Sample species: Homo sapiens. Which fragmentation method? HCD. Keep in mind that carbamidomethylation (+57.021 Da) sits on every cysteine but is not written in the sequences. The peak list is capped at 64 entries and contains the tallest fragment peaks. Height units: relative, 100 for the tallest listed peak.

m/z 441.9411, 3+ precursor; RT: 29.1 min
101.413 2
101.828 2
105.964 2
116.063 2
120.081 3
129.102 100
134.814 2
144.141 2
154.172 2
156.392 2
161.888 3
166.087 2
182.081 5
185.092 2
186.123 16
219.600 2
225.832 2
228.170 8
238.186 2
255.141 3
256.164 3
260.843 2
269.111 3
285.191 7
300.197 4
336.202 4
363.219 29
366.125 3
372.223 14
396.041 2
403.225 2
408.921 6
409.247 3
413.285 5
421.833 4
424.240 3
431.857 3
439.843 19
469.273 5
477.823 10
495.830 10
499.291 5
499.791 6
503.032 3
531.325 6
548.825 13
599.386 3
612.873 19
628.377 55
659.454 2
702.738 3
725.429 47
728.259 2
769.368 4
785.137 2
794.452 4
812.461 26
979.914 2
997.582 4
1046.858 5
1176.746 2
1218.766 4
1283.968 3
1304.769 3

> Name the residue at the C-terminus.
L/I = leucine or isoleucine.

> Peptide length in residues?
It contains 13 residues.

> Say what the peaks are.
ion	m/z
y5	531.325
y6 +P	628.377
y7 +P	725.429
y7 2+	363.219
y8 +S	812.461
y10 +GK	997.582
y10 2+	499.291
y11 2+ +V	548.825
y12 2+ +K	612.873
y12 3+	408.921
b2 +VK	228.170
b6	599.386
b6 2+	300.197
y8-H2O	794.452
internal-SP	185.092
internal-GK	186.123
internal-KVG	285.191
internal-VGKS	372.223
internal-KVGK	413.285
y10 2+ isotope	499.791

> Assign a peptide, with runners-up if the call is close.
VKVGKSPPVRGSL
Est. probability: 0.99